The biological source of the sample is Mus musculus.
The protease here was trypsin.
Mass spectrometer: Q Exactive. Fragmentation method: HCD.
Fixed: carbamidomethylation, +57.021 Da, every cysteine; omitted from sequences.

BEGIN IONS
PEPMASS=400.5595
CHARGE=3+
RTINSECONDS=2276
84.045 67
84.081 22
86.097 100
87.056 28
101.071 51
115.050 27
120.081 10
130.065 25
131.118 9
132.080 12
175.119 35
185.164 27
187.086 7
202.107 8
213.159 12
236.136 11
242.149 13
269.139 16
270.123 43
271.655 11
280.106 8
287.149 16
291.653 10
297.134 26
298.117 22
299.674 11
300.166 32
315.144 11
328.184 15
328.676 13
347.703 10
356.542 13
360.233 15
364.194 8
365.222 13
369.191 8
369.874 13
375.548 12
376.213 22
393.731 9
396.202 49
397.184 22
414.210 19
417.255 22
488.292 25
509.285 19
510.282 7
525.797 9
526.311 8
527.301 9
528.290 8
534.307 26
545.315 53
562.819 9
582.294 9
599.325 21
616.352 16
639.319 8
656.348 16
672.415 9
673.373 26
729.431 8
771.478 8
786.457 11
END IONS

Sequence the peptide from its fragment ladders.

Converting the precursor at m/z 400.5595 (3+) to neutral mass gives 1198.657 Da.

With water plus a proton (19.018) as the starting point, the y ladder from the C-terminus reads:
y1 175.119: +156.101 = R
y? 417.255: +242.136 = a gap (could be E + L/I, or K + N, in either order)
y? 545.315: +128.060 = Q
y? 673.373: +128.058 = Q
y? 786.457: +113.084 = L/I
Last y ion to MH+: 413.21 = unidentified residues

Start at 1.007 (a proton) and follow the b series from the N-terminus:
b2 315.144: +314.137 = a gap (could be Q + W, in either order)
b3 414.210: +99.066 = V
b4 527.301: +113.091 = L/I

These steps get as far as {314.137}VLQQ{242.136}R, leaving the gaps open. L stands for leucine or isoleucine, which have the same mass.

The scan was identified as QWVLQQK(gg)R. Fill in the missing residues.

QW accounts for the 314.137 gap (calc. 314.138).
K(gg) accounts for the 242.136 gap (calc. 242.138).
Total: 1198.657 Da calculated, 1198.657 Da from the precursor.

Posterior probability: 99%
Peak labels: 175.119 y1, 417.255 y2, 545.315 y3, 673.373 y4, 786.457 y5, 393.731 y5++, 315.144 b2, 414.210 b3, 527.301 b4, 528.290 y3-NH3, 656.348 y4-NH3, 328.676 y4-NH3++, 297.134 b2-H2O, 298.117 b2-NH3, 396.202 b3-H2O, 397.184 b3-NH3, 509.285 b4-H2O, 101.071 a1, 287.149 a2, 185.164 VL-CO internal, 213.159 VL internal, 242.149 LQ internal, 84.045 imm Q-NH3, 86.097 imm L/I